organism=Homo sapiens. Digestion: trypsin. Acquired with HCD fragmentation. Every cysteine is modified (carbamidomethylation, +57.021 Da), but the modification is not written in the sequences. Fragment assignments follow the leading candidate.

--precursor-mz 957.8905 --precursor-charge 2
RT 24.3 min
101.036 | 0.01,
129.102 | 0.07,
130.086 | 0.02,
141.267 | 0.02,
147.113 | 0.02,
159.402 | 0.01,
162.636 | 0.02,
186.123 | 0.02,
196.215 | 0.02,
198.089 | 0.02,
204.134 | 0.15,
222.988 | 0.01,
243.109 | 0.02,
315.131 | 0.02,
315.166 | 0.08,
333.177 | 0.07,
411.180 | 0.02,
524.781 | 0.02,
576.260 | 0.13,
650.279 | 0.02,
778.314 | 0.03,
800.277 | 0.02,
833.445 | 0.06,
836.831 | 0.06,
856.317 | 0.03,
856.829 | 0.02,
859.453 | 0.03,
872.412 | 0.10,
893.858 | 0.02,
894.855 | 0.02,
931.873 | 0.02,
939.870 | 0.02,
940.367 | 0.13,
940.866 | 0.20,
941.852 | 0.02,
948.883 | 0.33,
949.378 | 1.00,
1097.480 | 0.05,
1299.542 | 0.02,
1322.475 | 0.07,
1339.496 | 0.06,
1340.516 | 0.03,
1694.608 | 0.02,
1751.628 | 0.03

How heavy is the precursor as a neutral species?
M = (m/z − 1.00728) × 2 = 1913.766 Da.

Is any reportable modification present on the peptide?
No modification to report.

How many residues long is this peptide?
Number of residues: 17.

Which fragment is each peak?
147.113 → y1
204.134 → y2
333.177 → y3
576.260 → y5
778.314 → y7
1097.480 → y9
1299.542 → y11
650.279 → y11++
836.831 → y15++
893.858 → y16++
243.109 → b2
1339.496 → b12
856.317 → b15++
129.102 → y1-H2O
130.086 → y1-NH3
186.123 → y2-H2O
315.166 → y3-H2O
800.277 → b8-H2O
1322.475 → b12-NH3
1694.608 → b15-NH3
1751.628 → b16-NH3
948.883 → precursor-H2O++
949.378 → precursor-NH3++

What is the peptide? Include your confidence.
QNGSNDSDRYSDNEEGK
Probability correct: 99%
Competing matches: n/a

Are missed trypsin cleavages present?
1 missed, following R9.

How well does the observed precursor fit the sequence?
The theoretical value, m/z 957.8885, yields a relative error of +2.1 ppm.